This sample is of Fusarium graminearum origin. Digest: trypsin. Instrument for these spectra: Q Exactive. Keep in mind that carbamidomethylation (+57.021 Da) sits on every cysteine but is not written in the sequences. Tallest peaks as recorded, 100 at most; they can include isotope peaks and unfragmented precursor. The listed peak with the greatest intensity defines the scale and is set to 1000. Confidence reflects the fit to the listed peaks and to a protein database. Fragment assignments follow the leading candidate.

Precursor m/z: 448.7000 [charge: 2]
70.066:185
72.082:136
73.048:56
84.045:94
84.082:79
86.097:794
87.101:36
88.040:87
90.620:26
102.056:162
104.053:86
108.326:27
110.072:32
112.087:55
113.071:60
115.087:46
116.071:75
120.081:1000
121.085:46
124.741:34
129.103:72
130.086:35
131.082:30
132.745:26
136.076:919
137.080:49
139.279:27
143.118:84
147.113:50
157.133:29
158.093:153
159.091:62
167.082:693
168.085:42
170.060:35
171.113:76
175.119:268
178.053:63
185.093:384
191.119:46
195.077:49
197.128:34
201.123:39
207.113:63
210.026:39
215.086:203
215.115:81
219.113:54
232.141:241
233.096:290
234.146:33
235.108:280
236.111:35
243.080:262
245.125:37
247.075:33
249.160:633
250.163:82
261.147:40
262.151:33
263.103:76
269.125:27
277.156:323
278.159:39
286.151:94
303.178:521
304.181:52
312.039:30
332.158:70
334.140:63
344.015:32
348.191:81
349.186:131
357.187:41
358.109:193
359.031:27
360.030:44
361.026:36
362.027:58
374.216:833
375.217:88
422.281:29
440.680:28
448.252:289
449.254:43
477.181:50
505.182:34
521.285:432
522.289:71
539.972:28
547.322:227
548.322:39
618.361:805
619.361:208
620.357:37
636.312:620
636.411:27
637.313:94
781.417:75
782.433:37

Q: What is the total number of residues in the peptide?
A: 8 residues.

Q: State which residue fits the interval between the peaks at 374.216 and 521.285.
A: Observed difference: 147.069. Matching residue: phenylalanine (F). Residue mass: 147.068.

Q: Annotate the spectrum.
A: 175.119 y1, 232.141 y2, 303.178 y3, 374.216 y4, 521.285 y5, 261.147 y5++, 636.312 y6, 158.093 y1-NH3, 215.115 y2-NH3, 286.151 y3-NH3, 357.187 y4-NH3, 243.080 b2-H2O, 358.109 b3-H2O, 102.056 a1, 233.096 a2, 334.140 int DFA, 84.045 immonium E-H2O, 88.040 immonium D, 104.053 immonium M, 112.087 immonium R-NH3, 120.081 immonium F, 121.085 immonium F isotope, 304.181 y3 isotope, 375.217 y4 isotope, 522.289 y5 isotope, 637.313 y6 isotope

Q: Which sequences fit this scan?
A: EMDFAAGR - 99%

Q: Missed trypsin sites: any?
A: Zero missed sites.

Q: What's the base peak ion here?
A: m/z 120.081 = immonium F; the immonium ion of phenylalanine.

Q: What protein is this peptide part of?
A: 3'(2'),5'-bisphosphate nucleotidase (FUG_LOCUS425975, A0A2H3HLV9, Gibberella zeae), residues 312 to 319.